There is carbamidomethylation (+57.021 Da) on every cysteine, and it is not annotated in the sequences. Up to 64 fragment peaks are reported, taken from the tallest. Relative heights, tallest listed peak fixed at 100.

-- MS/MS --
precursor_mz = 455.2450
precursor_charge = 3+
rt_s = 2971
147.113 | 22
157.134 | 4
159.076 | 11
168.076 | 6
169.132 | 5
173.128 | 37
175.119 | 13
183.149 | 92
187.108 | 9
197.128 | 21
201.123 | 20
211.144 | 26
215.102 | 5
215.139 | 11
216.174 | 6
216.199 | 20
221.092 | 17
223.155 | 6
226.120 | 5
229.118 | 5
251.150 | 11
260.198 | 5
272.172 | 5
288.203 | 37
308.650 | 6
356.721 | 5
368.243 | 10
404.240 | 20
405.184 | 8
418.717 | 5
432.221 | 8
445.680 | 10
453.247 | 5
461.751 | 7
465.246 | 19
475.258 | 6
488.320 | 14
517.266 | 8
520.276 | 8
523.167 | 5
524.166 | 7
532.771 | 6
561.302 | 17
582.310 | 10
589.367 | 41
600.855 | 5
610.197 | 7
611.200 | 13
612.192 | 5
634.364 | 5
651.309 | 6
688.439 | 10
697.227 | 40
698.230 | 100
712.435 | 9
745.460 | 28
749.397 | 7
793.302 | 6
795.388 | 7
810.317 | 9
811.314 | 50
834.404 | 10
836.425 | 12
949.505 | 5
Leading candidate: TVVDLSDAYKPR (confidence 0.90)
Theoretical neutral mass: 1362.7143 Da
Explained intensity: 14%
Cleavages seen: 8 of 11
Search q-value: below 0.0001
Protein match: Coiled-coil domain-containing protein 93 (CCDC93, A0AAA9RRF6)
Residues: 228-239
Species: Bos taurus
Neutral mass: 1362.713 Da
Residues the ladder does not order: T1-V2, A8-K10
Explained peaks:
mz,ion
173.128,a2
175.119,y1
201.123,b2
272.172,y2
418.717,y7++
475.258,y8++
532.771,y9++
582.310,y10++
634.364,y5
749.397,y6
836.425,y7
949.505,y8
Probably co-isolated: YGVTTIVR, charge 2, m/z 454.76; its peaks: b2 221.092, y4 488.320, y5 589.367, y6 688.439, y7 745.460

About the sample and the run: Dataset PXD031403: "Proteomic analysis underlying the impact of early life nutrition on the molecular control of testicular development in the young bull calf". The material is from Bos taurus. Sample details: material: testes parenchyma. The proteins were cleaved with trypsin. Acquisition: HCD on Q Exactive.